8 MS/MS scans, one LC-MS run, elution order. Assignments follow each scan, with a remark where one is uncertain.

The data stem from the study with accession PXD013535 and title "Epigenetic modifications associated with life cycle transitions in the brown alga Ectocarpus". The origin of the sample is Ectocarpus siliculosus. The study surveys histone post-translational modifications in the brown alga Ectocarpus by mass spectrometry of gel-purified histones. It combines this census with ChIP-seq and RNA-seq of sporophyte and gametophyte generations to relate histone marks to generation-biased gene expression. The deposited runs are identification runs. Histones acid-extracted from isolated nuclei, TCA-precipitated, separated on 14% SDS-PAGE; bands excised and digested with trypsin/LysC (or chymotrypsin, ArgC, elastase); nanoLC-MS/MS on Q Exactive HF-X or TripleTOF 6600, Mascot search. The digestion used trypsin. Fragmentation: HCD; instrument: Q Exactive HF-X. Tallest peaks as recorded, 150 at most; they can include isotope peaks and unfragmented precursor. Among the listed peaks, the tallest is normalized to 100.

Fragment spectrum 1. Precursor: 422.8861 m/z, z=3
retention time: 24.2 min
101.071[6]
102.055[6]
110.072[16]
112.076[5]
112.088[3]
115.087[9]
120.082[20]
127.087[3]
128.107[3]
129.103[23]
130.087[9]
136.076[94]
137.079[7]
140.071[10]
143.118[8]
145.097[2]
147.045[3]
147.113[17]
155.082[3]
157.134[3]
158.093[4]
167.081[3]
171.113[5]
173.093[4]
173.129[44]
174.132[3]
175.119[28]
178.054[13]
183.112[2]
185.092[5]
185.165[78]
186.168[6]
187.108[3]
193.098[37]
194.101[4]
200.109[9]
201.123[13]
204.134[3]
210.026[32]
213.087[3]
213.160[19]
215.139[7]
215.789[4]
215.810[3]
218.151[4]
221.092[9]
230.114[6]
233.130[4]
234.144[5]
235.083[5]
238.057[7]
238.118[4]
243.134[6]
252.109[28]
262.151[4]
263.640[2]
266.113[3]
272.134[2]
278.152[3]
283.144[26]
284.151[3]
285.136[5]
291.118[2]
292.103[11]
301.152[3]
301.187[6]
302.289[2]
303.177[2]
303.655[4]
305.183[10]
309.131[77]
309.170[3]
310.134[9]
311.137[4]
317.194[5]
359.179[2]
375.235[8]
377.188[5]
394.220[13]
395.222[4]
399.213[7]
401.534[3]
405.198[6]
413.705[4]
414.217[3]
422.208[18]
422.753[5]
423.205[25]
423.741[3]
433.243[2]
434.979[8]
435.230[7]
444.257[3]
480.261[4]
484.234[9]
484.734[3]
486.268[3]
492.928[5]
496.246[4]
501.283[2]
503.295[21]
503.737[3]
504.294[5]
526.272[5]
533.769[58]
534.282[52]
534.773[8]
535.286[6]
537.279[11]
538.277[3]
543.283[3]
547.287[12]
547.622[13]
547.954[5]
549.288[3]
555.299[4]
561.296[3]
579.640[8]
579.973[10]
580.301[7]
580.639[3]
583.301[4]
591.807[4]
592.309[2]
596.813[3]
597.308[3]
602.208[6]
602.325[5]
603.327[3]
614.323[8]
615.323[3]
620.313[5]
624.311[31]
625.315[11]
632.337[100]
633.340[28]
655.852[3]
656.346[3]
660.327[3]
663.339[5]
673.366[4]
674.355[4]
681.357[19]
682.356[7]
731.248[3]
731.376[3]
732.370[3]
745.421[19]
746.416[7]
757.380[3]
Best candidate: TVVGREEAYSR
Probability correct: 98%
Bond coverage: 6 of 10 | Protein match: Carboxyvinyl-carboxyphosphonate phosphorylmutase (Esi_0003_0046, D7FVV1) | Neutral mass: 1265.636 Da | Order not shown by the fragments: G4-E7, A8-Y9
Labelled peaks: immonium E (102.055) | immonium R-NH3 (112.088) | immonium Y (136.076) | immonium Y iso1 (137.079) | y1-NH3 (158.093) | a2 (173.129) | a2 iso1 (174.132) | y1 (175.119) | b2-H2O (183.112) | b2 (201.123) | y2 (262.151) | y8^2+ (484.234) | y8^2+ iso1 (484.734) | y4 (496.246) | y9^2+ (533.769) | y10^2+ (583.301)

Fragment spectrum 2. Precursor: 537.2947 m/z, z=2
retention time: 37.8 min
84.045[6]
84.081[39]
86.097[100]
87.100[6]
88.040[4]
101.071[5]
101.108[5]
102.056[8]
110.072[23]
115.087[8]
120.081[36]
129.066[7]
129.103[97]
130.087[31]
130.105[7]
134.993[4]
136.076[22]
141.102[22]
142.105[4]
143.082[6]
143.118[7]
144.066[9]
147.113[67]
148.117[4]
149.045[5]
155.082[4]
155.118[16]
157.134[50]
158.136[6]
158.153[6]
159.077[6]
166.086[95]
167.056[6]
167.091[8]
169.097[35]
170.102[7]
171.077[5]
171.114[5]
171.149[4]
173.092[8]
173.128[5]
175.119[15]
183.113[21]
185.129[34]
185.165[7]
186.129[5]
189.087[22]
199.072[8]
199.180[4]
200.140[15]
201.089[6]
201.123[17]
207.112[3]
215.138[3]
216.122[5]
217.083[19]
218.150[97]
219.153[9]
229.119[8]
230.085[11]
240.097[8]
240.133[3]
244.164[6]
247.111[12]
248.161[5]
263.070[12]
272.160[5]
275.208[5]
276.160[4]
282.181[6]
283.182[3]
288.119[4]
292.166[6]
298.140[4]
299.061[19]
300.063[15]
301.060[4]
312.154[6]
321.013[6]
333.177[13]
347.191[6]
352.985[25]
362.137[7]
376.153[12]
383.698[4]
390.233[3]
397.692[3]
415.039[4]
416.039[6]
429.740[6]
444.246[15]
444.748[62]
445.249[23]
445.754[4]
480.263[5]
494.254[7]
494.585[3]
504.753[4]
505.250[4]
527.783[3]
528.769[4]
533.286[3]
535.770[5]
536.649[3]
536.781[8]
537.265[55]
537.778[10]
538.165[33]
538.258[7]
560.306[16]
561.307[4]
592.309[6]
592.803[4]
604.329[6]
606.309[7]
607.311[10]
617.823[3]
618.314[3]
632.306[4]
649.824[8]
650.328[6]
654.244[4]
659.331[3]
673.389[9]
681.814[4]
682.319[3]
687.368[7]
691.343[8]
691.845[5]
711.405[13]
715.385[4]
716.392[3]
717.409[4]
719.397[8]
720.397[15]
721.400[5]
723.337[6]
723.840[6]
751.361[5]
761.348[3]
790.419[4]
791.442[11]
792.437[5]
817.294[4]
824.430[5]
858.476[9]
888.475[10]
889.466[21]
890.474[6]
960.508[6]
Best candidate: LASELGGVAEK
Probability correct: 75%
Not ruled out: LASELGGVEAK (25%)
Neutral mass: 1072.575 Da
Labelled peaks under the best match: immonium E-H2O (84.045) | immonium K-NH3 (84.081) | immonium L/I (86.097) | immonium L/I iso1 (87.100) | immonium K (101.108) | immonium E (102.056) | y1-H2O (129.103) | y1-NH3 (130.087) | y1-H2O iso1 (130.105) | y1 (147.113) | y1 iso1 (148.117) | a2 (157.134) | a2 iso1 (158.136) | b2 (185.129) | a3 (244.164) | b3 (272.160) | y2 (276.160) | int. ASE (288.119) | y3 (347.191) | y6 (560.306) | y6 iso1 (561.307) | y7 (673.389) | y9 (889.466) | y9 iso1 (890.474) | y10 (960.508)
Likely co-fragmented peptide: LAPALSEAATK, charge 2, m/z 536.31; its peaks: y2 (248.161) | b3 (282.181) | y4 (390.233) | y6 (606.309) | y7 (719.397)

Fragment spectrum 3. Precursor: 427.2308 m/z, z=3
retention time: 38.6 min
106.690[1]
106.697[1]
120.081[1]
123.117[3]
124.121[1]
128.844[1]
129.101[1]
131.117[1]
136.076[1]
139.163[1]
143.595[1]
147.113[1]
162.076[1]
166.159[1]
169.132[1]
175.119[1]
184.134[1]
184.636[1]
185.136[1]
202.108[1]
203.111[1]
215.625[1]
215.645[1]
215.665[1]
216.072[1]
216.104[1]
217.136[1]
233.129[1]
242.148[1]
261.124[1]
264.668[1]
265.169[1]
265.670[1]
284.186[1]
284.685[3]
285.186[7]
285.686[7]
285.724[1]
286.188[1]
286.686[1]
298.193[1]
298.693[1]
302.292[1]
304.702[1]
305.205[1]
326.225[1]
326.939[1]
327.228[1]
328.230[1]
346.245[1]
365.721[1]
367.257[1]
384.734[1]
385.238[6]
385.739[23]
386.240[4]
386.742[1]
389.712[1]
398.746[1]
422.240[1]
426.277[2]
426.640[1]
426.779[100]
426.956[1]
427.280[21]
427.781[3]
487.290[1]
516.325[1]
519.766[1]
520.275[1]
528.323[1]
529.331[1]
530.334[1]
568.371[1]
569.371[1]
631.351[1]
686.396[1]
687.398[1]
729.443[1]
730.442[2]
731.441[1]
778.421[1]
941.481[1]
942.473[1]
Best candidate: LQPYFDGGVKR
Probability correct: 90%
Bond coverage: 6 of 10 | Protein match: Glyceraldehyde-3-phosphate dehydrogenase (Esi_0090_0074, D8LTZ6) | Neutral mass: 1278.671 Da | Order not shown by the fragments: L1-Q2, G7-K10
Labelled peaks: immonium F (120.081) | immonium Y (136.076) | y2-NH3^2+ (143.595) | y1 (175.119) | b2 (242.148) | y7^2+ (389.712) | y5 (516.325) | y9^2+ (519.766) | y6 (631.351) | y7 (778.421) | y8 (941.481)

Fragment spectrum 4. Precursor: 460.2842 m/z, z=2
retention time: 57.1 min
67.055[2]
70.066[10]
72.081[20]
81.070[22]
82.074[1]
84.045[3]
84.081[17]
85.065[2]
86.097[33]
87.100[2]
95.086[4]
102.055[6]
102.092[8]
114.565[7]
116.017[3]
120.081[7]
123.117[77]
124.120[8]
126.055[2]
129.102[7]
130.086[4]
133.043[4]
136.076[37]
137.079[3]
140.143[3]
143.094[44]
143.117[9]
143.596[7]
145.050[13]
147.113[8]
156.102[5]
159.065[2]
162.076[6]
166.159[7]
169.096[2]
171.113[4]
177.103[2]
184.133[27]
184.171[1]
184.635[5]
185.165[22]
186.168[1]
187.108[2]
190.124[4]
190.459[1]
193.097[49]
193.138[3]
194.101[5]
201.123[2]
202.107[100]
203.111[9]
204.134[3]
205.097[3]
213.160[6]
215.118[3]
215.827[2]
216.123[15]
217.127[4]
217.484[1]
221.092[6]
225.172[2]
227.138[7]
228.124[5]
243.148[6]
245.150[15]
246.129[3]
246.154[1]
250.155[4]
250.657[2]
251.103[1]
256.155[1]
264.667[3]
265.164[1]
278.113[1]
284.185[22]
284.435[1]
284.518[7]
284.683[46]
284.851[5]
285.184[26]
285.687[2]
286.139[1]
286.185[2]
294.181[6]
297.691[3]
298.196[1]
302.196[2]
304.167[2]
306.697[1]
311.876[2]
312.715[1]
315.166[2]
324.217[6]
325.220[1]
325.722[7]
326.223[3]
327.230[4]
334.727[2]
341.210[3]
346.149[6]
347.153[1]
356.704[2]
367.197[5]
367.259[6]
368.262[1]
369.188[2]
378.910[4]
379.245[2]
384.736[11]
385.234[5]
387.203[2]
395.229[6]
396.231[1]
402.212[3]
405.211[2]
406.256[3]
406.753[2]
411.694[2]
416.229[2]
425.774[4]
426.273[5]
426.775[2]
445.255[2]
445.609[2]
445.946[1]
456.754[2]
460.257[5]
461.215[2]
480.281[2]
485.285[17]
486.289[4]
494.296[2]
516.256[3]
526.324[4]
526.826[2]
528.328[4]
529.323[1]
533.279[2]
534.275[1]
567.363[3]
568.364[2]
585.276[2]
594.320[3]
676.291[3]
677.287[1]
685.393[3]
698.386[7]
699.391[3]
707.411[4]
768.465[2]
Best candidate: LVINLYGK
Probability correct: 99%
Bond coverage: 6 of 7 | Protein match: Peptidyl-prolyl cis-trans isomerase (Esi_0042_0094, D7G0Y5) | Neutral mass: 918.554 Da | Order not shown by the fragments: L1-V2
Labelled peaks: immonium V (72.081) | immonium K-NH3 (84.081) | immonium L/I (86.097) | immonium L/I iso1 (87.100) | y1-H2O (129.102) | y1-NH3 (130.086) | immonium Y (136.076) | immonium Y iso1 (137.079) | y1 (147.113) | a2 (185.165) | a2 iso1 (186.168) | y2-NH3 (187.108) | y2 (204.134) | b2 (213.160) | y3 (367.197) | y7-NH3^2+ (395.229) | y4 (480.281) | y5 (594.320) | y6 (707.411)

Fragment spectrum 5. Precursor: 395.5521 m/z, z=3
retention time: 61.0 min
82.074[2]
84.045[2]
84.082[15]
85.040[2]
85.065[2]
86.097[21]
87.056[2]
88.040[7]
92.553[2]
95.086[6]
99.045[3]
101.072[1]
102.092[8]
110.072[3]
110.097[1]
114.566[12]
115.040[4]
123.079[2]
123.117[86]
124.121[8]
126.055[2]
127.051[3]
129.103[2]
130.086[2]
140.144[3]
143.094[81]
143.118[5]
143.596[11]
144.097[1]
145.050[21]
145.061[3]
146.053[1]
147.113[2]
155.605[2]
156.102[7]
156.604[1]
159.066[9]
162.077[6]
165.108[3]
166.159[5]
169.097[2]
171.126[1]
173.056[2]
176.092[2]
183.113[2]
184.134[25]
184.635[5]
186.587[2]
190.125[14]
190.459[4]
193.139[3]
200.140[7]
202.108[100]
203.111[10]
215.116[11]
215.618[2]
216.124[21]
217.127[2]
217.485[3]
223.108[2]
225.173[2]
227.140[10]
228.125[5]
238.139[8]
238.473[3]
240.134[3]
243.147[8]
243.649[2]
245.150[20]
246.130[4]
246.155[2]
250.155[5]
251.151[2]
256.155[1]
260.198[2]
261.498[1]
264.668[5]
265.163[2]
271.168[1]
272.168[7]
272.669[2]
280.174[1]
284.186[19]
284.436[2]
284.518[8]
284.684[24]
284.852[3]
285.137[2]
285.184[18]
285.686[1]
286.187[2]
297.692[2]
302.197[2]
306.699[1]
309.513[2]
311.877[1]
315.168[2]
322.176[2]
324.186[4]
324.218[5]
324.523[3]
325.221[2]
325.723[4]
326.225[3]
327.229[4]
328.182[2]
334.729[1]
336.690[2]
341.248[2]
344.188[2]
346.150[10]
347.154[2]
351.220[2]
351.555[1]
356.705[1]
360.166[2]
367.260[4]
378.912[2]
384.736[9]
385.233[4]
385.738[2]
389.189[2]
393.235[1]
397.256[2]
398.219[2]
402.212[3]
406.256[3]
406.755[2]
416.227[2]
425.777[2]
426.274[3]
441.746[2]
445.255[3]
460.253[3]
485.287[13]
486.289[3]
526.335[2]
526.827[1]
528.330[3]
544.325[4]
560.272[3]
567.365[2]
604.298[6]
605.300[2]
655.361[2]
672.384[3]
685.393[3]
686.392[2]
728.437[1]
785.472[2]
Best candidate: DGLNLQFHLK
Probability correct: 90%
Bond coverage: 7 of 9 | Protein match: Mercuric reductase A (Esi_0098_0083, D7G9I3) | Neutral mass: 1183.634 Da | Order not shown by the fragments: D1-G2, L3-N4
Labelled peaks: immonium Q-NH3 (84.045) | immonium K-NH3 (84.082) | immonium L/I (86.097) | immonium N (87.056) | a1 (88.040) | immonium Q (101.072) | immonium H (110.072) | y1-H2O (129.103) | y1-NH3 (130.086) | a2 (145.061) | y1 (147.113) | b2 (173.056) | y2 (260.198) | y5-NH3^2+ (328.182) | y6^2+ (393.235) | y3 (397.256) | y7-NH3^2+ (441.746) | y4 (544.325) | y5-NH3 (655.361) | y5 (672.384) | y6 (785.472)

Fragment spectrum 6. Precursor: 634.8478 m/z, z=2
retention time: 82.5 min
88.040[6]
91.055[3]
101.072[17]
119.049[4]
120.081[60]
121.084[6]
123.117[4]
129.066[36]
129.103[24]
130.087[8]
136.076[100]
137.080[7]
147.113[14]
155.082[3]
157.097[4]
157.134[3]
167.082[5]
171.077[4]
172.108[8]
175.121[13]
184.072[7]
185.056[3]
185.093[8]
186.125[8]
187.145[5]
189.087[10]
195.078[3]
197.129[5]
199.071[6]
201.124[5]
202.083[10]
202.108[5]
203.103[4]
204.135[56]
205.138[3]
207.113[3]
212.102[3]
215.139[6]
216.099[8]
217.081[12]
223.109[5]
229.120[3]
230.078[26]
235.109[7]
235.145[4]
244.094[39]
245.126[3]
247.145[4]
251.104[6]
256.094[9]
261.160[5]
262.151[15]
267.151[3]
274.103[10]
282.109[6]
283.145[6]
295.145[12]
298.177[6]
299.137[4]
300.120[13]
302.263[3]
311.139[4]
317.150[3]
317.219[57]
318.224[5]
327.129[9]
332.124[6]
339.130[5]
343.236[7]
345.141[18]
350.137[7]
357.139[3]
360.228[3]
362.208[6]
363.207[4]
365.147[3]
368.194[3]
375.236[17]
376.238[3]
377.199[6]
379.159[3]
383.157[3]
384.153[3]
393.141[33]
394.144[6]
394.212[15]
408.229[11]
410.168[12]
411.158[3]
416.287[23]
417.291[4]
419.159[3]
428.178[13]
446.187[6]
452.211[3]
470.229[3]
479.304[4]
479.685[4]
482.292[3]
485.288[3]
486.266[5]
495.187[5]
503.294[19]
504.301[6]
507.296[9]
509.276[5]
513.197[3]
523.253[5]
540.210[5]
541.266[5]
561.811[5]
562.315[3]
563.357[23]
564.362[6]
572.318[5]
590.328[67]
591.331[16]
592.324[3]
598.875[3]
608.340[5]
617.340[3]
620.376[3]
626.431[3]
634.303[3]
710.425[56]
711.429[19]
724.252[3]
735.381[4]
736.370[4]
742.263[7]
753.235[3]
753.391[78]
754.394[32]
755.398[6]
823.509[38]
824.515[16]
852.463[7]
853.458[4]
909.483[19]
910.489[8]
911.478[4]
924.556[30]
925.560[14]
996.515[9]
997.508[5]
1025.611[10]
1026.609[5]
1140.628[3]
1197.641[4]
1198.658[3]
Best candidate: AGDTTLFFVLGK
Probability correct: 99%
Bond coverage: 10 of 11 | Protein match: peptidylprolyl isomerase (Esi_0059_0047, D8LQ53) | Neutral mass: 1267.681 Da | Order not shown by the fragments: A1-G2
Labelled peaks: immonium D (88.040) | a2 (101.072) | immonium F (120.081) | immonium F iso1 (121.084) | b2 (129.066) | y1-H2O (129.103) | y1-NH3 (130.087) | y1 (147.113) | int. TT-H2O (185.093) | y2-H2O (186.125) | int. TL-CO (187.145) | int. DT-CO (189.087) | int. TL-H2O (197.129) | int. DT-H2O (199.071) | int. TT (203.103) | y2 (204.135) | y2 iso1 (205.138) | int. TL (215.139) | a3 (216.099) | int. DT (217.081) | b3 (244.094) | int. FV (247.145) | int. GDT-H2O (256.094) | int. LF (261.160) | int. FF-CO (267.151) | int. GDT (274.103) | int. FF (295.145) | y3 (317.219) | y3 iso1 (318.224) | b4-H2O (327.129) | b4 (345.141) | int. FVL (360.228) | int. TLF (362.208) | int. FFV (394.212) | int. LFF (408.229) | y4 (416.287) | y4 iso1 (417.291) | b5-H2O (428.178) | b5 (446.187) | int. LFFV (507.296) | int. TLFF (509.276) | b6-H2O (541.266) | y10-H2O^2+ (561.811) | y10-H2O^2+ iso1 (562.315) | y5 (563.357) | y5 iso1 (564.362) | y11-H2O^2+ (590.328) | y6 (710.425) | y6 iso1 (711.429) | y7 (823.509) | y7 iso1 (824.515) | y8 (924.556) | y8 iso1 (925.560) | y9 (1025.611) | y9 iso1 (1026.609) | y10 (1140.628)

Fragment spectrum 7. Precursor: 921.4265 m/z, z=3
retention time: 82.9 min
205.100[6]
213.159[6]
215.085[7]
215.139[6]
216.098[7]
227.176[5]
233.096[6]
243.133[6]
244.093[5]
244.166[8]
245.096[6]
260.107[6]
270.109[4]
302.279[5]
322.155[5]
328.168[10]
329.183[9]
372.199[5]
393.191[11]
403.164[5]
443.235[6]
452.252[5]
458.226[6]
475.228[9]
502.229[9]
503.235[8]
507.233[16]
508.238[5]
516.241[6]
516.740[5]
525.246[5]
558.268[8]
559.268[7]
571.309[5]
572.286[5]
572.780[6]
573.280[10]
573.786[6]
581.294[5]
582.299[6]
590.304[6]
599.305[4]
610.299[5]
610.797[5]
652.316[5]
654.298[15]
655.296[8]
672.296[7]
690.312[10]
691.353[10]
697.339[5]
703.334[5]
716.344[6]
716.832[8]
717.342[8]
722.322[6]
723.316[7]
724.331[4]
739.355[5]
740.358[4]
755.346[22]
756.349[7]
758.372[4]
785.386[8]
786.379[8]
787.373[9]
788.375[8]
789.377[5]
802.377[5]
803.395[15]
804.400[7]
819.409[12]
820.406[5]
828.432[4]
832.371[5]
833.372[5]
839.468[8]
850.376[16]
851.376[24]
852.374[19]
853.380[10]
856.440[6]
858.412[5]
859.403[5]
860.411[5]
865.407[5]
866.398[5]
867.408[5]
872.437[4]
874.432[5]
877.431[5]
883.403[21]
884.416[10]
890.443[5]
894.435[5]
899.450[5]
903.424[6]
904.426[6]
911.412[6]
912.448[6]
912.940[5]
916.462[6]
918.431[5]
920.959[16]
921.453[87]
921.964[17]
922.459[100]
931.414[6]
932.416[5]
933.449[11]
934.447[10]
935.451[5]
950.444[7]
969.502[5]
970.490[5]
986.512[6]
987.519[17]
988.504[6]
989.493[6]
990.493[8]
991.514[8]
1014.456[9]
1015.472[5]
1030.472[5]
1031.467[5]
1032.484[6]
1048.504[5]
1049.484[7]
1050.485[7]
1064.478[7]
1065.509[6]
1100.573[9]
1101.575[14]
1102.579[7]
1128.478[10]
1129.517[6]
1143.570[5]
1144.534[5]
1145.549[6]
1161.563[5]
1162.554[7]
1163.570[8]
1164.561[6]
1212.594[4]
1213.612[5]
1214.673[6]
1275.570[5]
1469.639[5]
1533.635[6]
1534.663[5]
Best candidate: MTLESQIIALEGSNM[Oxidation]NMQTFNAM[Oxidation]R
Probability correct: 99%
Bond coverage: 15 of 23 | Protein match: Uncharacterized protein (Esi_0000_0020, D8LAT7) | Neutral mass: 2761.258 Da | Order not shown by the fragments: M1-T2, L3-E4, S5-Q6, L10-E11, G12-M15, M23-R24
Labelled peaks: a2 (205.100) | b2-H2O (215.085) | b2 (233.096) | y2 (322.155) | b3-H2O (328.168) | int. SQI (329.183) | y3 (393.191) | y4-CH4SO (443.235) | int. LESQ (458.226) | b4 (475.228) | y4 (507.233) | y4 iso1 (508.238) | y5-CH4SO (590.304) | y5 (654.298) | y5 iso1 (655.296) | b6-H2O (672.296) | b6 (690.312) | y6-CH4SO (691.353) | y6 (755.346) | y6 iso1 (756.349) | b7-H2O (785.386) | b7-NH3 (786.379) | b7 (803.395) | b7 iso1 (804.400) | y7-CH4SO (819.409) | y7-CH4SO iso1 (820.406) | y7-H2O (865.407) | y7-NH3 (866.398) | y7-NH3 iso1 (867.408) | y7 (883.403) | b8-NH3 (899.450) | b8 (916.462) | y8-CH4SO (950.444) | b9-H2O (969.502) | b9-NH3 (970.490) | b9 (987.519) | y8 (1014.456) | y9 (1128.478) | y20^2+ (1144.534) | b11-NH3 (1212.594) | y13 (1533.635)

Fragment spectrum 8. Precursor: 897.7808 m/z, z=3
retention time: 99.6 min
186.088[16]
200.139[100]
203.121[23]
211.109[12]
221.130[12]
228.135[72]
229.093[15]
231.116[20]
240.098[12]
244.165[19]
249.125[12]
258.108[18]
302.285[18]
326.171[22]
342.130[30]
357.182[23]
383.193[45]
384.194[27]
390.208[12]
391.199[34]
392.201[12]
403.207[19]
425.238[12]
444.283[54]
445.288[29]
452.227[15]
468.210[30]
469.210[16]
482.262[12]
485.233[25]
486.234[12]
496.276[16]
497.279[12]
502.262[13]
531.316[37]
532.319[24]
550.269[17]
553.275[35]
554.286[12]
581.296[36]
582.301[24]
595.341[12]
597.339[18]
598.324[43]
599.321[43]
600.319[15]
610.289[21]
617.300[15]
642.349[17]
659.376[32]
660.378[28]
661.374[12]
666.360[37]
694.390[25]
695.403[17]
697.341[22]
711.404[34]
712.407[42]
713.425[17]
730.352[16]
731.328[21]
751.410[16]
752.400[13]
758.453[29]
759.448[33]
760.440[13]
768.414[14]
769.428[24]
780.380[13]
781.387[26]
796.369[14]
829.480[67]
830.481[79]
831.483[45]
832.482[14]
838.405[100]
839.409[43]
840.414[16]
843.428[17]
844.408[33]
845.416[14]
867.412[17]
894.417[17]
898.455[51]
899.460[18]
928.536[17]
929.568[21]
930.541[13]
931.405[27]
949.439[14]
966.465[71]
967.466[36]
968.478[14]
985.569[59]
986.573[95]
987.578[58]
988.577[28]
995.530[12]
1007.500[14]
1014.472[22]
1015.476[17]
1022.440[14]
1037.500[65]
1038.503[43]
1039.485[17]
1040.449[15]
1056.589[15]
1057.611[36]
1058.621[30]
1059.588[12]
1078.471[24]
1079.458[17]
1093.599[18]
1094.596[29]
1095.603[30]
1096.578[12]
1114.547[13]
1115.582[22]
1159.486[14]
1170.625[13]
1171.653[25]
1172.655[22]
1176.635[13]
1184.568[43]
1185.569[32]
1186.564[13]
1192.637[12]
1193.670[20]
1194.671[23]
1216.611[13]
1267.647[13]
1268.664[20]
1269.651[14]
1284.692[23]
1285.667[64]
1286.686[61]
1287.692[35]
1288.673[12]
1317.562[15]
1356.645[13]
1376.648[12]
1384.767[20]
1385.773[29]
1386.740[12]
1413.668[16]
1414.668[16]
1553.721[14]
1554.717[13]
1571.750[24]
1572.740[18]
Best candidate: NLYSSTLDLLGTGATFAQGDLTNYR
Probability correct: 99%
Bond coverage: 15 of 24 | Protein match: NAD(P)-binding domain-containing protein (Esi_0040_0014, D7G0B1) | Neutral mass: 2690.321 Da | Order not shown by the fragments: N1-L2, S4-D8, G11-T12, A14-T15, N23-R25
Labelled peaks: a2 (200.139) | b2-NH3 (211.109) | b2 (228.135) | b3 (391.199) | b3 iso1 (392.201) | y3 (452.227) | y4 (553.275) | y5 (666.360) | y6 (781.387) | y7 (838.405) | y7 iso1 (839.409) | y7 iso2 (840.414) | b8 (894.417) | y8-NH3 (949.439) | y8 (966.465) | y8 iso1 (967.466) | y8 iso2 (968.478) | b9 (1007.500) | y9 (1037.500) | y9 iso1 (1038.503) | y10 (1184.568) | y10 iso1 (1185.569) | y10 iso2 (1186.564) | y12 (1356.645) | y13 (1413.668) | y13 iso1 (1414.668) | y15-H2O (1553.721) | y15-H2O iso1 (1554.717) | y15 (1571.750)
Likely co-fragmented peptide: QVEQILGPIDVLVNNAGVAVQSPSLK, charge 3, m/z 896.84; its peaks: y4 (444.283) | b4 (485.233) | y5 (531.316) | b5 (598.324) | y6 (659.376) | b6 (711.404) | y8 (829.480) | y10 (985.569) | y13 (1284.692)